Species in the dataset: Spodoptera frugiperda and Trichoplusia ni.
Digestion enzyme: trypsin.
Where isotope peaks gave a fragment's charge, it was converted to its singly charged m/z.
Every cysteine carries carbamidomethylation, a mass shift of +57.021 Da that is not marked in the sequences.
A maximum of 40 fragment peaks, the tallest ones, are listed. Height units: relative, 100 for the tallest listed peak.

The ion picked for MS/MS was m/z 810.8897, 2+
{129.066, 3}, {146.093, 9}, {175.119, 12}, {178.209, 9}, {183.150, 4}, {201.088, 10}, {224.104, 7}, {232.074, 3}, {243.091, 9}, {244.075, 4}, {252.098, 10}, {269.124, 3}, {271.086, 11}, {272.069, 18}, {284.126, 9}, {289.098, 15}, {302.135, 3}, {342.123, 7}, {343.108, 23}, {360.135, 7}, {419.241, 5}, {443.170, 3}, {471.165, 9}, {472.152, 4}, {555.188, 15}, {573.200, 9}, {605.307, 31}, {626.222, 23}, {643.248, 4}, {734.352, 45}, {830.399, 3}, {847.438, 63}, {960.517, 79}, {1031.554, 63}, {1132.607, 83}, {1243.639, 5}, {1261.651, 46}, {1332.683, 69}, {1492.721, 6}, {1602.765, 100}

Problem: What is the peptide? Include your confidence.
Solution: QCAETALLEGELMR (99%)

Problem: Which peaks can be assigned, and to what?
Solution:
y1+ 175.119
internal AE 201.088
internal CA 232.074
b2-H2O+ 271.086
b2-NH3+ 272.069
internal AET-H2O 284.126
b2+ 289.098
internal AET 302.135
b3-H2O+ 342.123
b3-NH3+ 343.108
b3+ 360.135
y3+ 419.241
b4-H2O+ 471.165
b4-NH3+ 472.152
b5-NH3+ 573.200
y5+ 605.307
b6-H2O+ 643.248
y6+ 734.352
y7-NH3+ 830.399
y7+ 847.438
y8+ 960.517
y9+ 1031.554
y10+ 1132.607
y11-H2O+ 1243.639
y11+ 1261.651
y12+ 1332.683
y13+ 1492.721

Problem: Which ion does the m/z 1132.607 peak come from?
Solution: The peak at m/z 1132.607 belongs to y10+, i.e. the last 10 residues (TALLEGELMR), charge 1+.

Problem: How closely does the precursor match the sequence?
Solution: Computed m/z 810.8896, giving +0.1 ppm error.